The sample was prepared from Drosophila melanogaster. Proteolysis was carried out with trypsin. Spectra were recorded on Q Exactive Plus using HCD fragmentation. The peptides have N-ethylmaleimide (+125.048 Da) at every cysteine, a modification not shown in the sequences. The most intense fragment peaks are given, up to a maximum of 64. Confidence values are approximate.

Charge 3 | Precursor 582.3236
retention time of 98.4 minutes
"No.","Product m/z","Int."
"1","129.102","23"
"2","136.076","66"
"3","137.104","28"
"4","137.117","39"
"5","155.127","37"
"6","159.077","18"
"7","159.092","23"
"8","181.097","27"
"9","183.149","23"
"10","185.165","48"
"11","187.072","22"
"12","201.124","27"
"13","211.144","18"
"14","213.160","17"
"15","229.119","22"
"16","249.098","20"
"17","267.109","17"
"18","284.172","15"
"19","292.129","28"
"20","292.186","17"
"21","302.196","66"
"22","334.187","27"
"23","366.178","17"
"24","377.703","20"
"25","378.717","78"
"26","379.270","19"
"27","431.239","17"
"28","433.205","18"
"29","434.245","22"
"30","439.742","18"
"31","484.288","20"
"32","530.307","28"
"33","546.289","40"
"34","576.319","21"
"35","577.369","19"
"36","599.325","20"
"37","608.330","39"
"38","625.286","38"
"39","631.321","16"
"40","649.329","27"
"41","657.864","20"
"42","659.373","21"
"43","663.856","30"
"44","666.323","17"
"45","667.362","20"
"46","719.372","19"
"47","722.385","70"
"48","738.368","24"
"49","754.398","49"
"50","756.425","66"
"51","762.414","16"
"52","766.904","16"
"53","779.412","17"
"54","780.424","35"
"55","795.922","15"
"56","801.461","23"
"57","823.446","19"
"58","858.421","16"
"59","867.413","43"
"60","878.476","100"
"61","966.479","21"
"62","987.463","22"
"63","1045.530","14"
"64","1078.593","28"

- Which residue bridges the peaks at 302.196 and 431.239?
  It works out to 129.043, which fits glutamate (E) (residue mass 129.043).

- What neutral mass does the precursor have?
  The m/z less the proton mass (1.00728), all multiplied by 3, is 1743.949 Da.

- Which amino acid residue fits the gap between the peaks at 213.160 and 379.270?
  The separation is 166.110, consistent with arginine (R) with a heavy SILAC label at residue mass 166.109.

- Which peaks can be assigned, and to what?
  155.13 [y1 +K[Label:13C(6)15N(2)]], 302.20 [y2 +F], 431.24 [y3 +E], 530.31 [y4 +V], 667.36 [y5 +H], 334.19 [y5²⁺], 754.40 [y6 +S], 377.70 [y6²⁺], 434.25 [y7²⁺ +L], 766.90 [y12²⁺], 823.45 [y13²⁺ +I], 213.16 [b2 +VI], 379.27 [b3 +R[Label:13C(6)15N(4)]], 577.37 [b5 +PT], 878.48 [b7 +WD], 439.74 [b7²⁺], 1078.59 [b9 +LS], 608.33 [b10²⁺ +H], 657.86 [b11²⁺ +V], 722.39 [b12²⁺ +E], 795.92 [b13²⁺ +F], 137.12 [y1-H2O], 599.33 [b10-H2O²⁺], 185.17 [a2], 576.32 [prec-H2O³⁺], 201.12 [int LS], 229.12 [int DL], 366.18 [int HVE], 159.09 [imm(W)]

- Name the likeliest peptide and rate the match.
  VIR[Label:13C(6)15N(4)]PTWDLSHVEFK[Label:13C(6)15N(2)] (confidence 99%)